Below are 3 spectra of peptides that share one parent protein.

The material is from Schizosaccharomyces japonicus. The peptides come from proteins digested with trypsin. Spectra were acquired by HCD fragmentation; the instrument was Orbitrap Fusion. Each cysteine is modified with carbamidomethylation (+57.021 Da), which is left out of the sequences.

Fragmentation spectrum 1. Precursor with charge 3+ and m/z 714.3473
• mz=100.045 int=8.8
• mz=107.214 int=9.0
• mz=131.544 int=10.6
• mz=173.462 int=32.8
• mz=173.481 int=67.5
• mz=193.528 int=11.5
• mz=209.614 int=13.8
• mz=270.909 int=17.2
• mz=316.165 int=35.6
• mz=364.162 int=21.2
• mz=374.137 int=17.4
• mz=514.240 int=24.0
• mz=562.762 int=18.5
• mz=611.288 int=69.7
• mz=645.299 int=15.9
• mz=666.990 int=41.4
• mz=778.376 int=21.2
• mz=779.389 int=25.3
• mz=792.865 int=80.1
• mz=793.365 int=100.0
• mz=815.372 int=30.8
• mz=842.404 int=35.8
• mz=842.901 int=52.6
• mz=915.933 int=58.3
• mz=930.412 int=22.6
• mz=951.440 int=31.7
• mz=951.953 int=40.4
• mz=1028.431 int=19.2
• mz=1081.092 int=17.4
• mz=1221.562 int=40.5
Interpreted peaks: 815.372 y6, 930.412 y7 +N(deam), 514.240 y8^2+ +P, 562.762 y9^2+ +P, 1221.562 y10 +P, 611.288 y10^2+, 792.865 y13^2+ +PEH, 842.404 y14^2+ +V, 915.933 y15^2+ +F, 951.440 y16^2+ +A, 666.990 y17^3+ +P, 316.165 PAF internal, 364.162 PEH internal, 793.365 y13^2+ iso1, 842.901 y14^2+ iso1
Leading candidate: AAPAFVPEHPPPN(deam)GYICFR
ID confidence: probable, 95%

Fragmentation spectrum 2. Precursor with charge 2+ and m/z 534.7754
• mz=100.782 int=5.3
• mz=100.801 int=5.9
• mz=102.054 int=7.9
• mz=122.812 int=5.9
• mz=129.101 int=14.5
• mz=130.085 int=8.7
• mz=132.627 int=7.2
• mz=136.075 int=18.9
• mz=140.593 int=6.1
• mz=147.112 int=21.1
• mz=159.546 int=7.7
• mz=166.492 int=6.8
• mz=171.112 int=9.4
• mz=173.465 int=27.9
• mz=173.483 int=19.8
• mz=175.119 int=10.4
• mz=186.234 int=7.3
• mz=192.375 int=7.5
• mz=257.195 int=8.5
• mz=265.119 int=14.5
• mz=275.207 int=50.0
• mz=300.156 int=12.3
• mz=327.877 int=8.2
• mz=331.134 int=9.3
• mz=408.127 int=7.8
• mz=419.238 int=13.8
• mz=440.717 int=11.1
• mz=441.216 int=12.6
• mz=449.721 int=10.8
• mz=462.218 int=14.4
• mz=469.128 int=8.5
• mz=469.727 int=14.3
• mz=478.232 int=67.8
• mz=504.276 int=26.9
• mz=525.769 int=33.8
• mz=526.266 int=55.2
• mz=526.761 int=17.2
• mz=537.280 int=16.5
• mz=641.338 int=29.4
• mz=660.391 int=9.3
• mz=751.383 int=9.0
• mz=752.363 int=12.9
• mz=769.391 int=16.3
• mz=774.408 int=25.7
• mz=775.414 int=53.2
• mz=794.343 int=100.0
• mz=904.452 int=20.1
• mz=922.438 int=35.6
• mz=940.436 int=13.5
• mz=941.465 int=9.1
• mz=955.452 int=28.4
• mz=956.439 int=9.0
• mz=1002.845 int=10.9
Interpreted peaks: 147.112 y1 +K, 275.207 y2 +K, 504.276 y4 +ND, 641.338 y5 +H, 769.391 y6 +Q, 449.721 y7^2+ +E, 955.452 y8 +G, 478.232 y8^2+, 171.112 b2 +LG, 300.156 b3 +E, 794.343 b7, 922.438 b8 +K, 129.101 y1-H2O, 130.085 y1-NH3, 257.195 y2-H2O, 751.383 y6-H2O, 752.363 y6-NH3, 440.717 y7-H2O^2+, 525.769 precursor-H2O^2+, 526.266 precursor-NH3^2+, 102.054 imm E
Leading candidate: LGEQHNDKK
ID confidence: secure, 99%

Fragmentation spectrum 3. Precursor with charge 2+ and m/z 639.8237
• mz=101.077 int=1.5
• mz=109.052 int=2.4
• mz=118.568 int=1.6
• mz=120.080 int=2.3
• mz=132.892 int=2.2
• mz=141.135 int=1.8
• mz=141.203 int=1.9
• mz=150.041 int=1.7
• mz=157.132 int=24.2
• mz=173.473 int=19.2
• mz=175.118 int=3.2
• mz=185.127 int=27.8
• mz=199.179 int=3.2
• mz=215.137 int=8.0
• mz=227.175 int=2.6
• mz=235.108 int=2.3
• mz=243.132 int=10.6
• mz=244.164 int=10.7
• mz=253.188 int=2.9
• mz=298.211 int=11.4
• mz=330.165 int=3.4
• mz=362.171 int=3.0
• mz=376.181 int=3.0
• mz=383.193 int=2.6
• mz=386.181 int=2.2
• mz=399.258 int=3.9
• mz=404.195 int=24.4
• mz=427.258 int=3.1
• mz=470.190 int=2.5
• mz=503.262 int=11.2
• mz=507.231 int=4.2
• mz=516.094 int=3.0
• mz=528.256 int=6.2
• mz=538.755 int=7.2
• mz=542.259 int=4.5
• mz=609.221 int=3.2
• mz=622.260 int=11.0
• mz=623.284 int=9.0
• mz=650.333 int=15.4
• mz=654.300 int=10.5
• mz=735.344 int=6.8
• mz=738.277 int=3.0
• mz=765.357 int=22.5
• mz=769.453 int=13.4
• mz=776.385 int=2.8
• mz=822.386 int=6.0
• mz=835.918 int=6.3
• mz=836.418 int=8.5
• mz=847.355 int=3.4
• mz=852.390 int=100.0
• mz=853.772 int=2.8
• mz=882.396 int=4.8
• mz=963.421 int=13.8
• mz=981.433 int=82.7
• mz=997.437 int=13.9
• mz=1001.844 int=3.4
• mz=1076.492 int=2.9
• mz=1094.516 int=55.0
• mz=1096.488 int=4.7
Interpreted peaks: 244.164 y2 +PK, 404.195 y3 +C, 503.262 y4 +V, 650.333 y5 +F, 765.357 y6 +D, 852.390 y7 +S, 981.433 y8 +E, 1094.516 y9 +L, 185.127 b2 +AL, 298.211 b3 +L, 427.258 b4 +E, 776.385 b7 +SDF, 963.421 y8-H2O, 1076.492 y9-H2O, 538.755 y9-H2O^2+, 157.132 a2, 399.258 a4, 199.179 LL-CO internal, 215.137 LE-CO internal, 227.175 LL internal, 243.132 LE internal, 330.165 LES internal, 362.171 DFV internal, 120.080 imm F
Leading candidate: ALLESDFVCPK
ID confidence: secure, 99%

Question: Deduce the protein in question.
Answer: Ubiquitin-protein ligase E3 RBBP6 family protein (mpe1, B6K0V3).

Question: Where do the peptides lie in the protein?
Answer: AAPAFVPEHPPPNGYICFR (167-185), ALLESDFVCPK (308-318), LGEQHNDKK (347-355).

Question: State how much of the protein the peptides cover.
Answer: 39 of the 488 residues, or 8%.